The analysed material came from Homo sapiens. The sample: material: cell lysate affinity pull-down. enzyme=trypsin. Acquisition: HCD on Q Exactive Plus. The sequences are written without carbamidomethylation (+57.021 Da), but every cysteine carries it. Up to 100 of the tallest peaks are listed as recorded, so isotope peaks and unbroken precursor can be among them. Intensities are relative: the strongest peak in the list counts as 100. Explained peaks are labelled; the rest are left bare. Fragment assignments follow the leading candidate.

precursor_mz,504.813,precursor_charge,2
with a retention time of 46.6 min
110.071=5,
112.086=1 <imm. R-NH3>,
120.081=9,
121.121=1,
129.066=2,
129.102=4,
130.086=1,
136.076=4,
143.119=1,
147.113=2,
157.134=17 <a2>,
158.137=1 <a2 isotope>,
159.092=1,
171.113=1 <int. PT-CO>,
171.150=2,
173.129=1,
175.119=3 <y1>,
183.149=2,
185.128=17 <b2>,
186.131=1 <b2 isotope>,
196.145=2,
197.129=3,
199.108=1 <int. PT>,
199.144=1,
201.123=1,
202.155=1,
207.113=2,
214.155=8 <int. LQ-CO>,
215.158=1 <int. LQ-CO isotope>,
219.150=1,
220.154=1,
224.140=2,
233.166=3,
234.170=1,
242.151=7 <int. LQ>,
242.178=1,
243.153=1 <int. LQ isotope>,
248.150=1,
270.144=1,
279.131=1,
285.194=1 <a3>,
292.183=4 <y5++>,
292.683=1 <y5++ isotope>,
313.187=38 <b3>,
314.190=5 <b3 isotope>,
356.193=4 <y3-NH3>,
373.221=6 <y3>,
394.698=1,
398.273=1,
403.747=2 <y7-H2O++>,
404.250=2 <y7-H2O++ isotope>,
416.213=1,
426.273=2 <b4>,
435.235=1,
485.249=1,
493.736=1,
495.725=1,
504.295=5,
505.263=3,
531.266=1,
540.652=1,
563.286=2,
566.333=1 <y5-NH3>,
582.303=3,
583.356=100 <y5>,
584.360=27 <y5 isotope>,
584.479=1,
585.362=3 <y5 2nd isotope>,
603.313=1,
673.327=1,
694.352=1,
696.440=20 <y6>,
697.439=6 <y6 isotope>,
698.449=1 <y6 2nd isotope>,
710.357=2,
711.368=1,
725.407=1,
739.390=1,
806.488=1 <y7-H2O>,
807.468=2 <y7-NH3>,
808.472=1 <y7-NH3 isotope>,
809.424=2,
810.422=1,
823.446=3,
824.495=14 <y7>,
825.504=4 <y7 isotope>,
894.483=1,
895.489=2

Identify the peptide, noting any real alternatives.
* ALQIPLPTR (0.99)

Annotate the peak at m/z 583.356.
m/z 583.356 represents y5, namely the last 5 residues (PLPTR), charge 1+.

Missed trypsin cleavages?
No missed sites.

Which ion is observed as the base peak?
The peak at m/z 583.356 is y5: the last 5 residues (PLPTR), charge 1+.